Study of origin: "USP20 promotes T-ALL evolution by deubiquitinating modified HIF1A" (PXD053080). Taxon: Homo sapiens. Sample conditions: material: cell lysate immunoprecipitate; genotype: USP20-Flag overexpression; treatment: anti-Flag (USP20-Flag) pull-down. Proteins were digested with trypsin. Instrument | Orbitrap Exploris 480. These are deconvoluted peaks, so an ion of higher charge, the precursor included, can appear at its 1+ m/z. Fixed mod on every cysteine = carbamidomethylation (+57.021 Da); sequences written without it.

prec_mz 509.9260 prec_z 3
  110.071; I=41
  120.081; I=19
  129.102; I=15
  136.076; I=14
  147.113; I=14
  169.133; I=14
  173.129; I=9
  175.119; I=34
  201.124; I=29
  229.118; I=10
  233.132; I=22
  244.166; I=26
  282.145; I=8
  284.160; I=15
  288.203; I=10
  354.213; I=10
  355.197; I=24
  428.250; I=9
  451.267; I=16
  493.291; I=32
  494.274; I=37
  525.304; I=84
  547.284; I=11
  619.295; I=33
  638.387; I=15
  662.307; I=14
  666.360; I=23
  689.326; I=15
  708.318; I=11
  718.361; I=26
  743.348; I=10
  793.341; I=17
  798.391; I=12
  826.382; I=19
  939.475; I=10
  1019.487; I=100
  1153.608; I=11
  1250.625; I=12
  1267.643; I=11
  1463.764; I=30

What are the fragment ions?
147.113 y1 +K; 244.166 y2 +P; 428.250 y4 +PS; 525.304 y5 +P; 638.387 y6 +L; 1153.608 y10; 1267.643 y11 +N; 129.102 y1-H2O; 1250.625 y11-NH3; 689.326 b6-CH4SO; 826.382 b7-CH4SO; 233.132 a2; 282.145 internal PPS; 110.071 immonium H; 136.076 immonium Y

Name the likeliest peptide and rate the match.
M[Oxidation]LNTNYHLPPSPK
Est. probability: 99%

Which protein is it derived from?
ATP synthase F(0) complex subunit 8 (MT-ATP8, P03928), residues 28 to 40.

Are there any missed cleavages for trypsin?
The peptide contains none.

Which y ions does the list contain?
y1, y2, y4, y5, y6, y10 and y11.